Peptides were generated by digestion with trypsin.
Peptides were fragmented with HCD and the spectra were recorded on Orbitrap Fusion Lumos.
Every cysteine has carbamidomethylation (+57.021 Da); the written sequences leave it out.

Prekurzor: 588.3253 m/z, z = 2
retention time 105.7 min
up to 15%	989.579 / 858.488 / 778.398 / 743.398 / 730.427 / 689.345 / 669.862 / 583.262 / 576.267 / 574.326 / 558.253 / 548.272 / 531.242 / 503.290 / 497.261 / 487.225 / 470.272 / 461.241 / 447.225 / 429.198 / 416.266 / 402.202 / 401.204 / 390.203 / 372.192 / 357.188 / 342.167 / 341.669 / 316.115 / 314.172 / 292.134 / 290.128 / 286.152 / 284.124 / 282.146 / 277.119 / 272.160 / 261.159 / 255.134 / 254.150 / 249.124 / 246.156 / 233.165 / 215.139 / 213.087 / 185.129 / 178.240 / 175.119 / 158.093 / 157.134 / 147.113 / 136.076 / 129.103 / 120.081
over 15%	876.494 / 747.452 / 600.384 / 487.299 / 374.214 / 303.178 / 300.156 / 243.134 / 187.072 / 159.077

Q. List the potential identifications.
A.
  DALEFLLAGAR	confident

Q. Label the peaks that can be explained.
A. immonium F (120.081); internal-AL-CO (157.134); y1-NH3 (158.093); a2 (159.077); y1 (175.119); internal-AL (185.129); b2 (187.072); internal-LE-CO (215.139); internal-FL-CO (233.165); internal-LE (243.134); y2 (246.156); internal-EF-CO (249.124); internal-FL (261.159); a3 (272.160); internal-EF (277.119); b3-H2O (282.146); y3-NH3 (286.152); b3 (300.156); y3 (303.178); internal-ALE (314.172); y4-NH3 (357.188); internal-LEF-H2O (372.192); y4 (374.214); internal-LEF (390.203); a4 (401.204); b4 (429.198); internal-ALEF (461.241); y5-NH3 (470.272); y5 (487.299); internal-LEFL (503.290); a5 (548.272); b5-H2O (558.253); b5 (576.267); y6 (600.384); b6 (689.345); y7-NH3 (730.427); y7 (747.452); y8-H2O (858.488); y8 (876.494); y9 (989.579)

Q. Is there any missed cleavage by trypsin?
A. Missed cleavages: none.

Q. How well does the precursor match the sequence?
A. The error is +1.2 ppm relative to the theoretical m/z of 588.3246.

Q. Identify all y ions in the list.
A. y1, y2, y3, y4, y5, y6, y7, y8 and y9.